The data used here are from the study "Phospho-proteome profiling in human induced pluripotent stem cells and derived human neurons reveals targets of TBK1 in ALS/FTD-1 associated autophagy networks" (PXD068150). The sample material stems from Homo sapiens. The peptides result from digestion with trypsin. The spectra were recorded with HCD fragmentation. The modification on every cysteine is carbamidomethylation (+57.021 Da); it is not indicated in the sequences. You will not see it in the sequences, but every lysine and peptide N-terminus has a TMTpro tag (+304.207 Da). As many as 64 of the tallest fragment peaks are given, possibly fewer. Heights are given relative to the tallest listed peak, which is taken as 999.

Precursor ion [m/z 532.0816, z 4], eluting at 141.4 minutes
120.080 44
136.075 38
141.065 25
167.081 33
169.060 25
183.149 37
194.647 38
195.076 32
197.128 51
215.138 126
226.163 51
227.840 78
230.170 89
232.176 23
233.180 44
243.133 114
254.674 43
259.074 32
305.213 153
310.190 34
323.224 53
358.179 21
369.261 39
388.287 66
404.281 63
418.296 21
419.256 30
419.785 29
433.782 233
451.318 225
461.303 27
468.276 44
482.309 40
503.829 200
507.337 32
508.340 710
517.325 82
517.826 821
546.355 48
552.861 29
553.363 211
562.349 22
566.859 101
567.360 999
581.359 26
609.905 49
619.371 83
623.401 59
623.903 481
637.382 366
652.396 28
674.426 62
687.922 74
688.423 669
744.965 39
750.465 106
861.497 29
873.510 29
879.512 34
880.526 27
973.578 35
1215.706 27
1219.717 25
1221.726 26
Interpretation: KEPAVLELEGK - 99%
Mods: only the fixed ones
Calculated mass: 2124.2976 Da
Share of listed intensity explained: 72%
Bond coverage: 10 of 10
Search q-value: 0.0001
Protein: Adenylyl cyclase-associated protein 1 (CAP1, Q01518)
Residues: 317-327
Neutral mass: 2124.297 Da
Explained peaks:
mz,ion
215.138,internal-LE-CO
226.163,y_1²⁺
243.133,internal-LE
254.674,y_2²⁺
305.213,tag ion
310.190,y_3-H2O²⁺
369.261,b_1²⁺
433.782,b_2²⁺
451.318,y_1
482.309,b_3²⁺
508.340,y_2
517.826,b_4²⁺
567.360,b_5²⁺
619.371,y_3-H2O
623.903,b_6²⁺
637.382,y_3
688.423,b_7²⁺
744.965,b_8²⁺
750.465,y_4
861.497,y_5-H2O
879.512,y_5